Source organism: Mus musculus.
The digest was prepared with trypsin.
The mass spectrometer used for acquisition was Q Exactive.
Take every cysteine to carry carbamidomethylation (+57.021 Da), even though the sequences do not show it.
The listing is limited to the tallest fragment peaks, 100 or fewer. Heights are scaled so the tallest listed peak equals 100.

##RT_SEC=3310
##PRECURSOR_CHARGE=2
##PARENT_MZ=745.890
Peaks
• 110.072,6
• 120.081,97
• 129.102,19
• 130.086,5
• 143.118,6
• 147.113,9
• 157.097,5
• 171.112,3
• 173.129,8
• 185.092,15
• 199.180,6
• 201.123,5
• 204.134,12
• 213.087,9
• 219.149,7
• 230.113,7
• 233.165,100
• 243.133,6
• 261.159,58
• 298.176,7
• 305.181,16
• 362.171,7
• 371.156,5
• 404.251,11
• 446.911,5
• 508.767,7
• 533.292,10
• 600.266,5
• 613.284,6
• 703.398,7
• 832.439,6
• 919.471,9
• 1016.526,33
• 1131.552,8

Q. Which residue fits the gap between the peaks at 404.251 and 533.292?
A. With a residue mass of 129.043, glutamate (E) matches the gap of 129.041.

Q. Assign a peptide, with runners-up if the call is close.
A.
1. LFVDPSQ[+0.9840]GLEVTGK, probability 0.99

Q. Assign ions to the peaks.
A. immonium F (120.081), y1-H2O (129.102), y1-NH3 (130.086), GL-CO internal (143.118), y1 (147.113), PS-CO internal (157.097), GL internal (171.112), VT-CO internal (173.129), PS internal (185.092), VT internal (201.123), y2 (204.134), DP internal (213.087), a2 (233.165), LE internal (243.133), b2 (261.159), y3 (305.181), FVD internal (362.171), PSQ[+0.9840]G internal (371.156), y4 (404.251), y10++ (508.767), y5 (533.292), PSQ[+0.9840]GLE internal (613.284), y7 (703.398), y8 (832.439), y9 (919.471), y10 (1016.526), y11 (1131.552)

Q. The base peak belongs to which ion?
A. The ion at m/z 233.165 is a2, corresponding to the first 2 residues (LF), charge 1+, minus CO.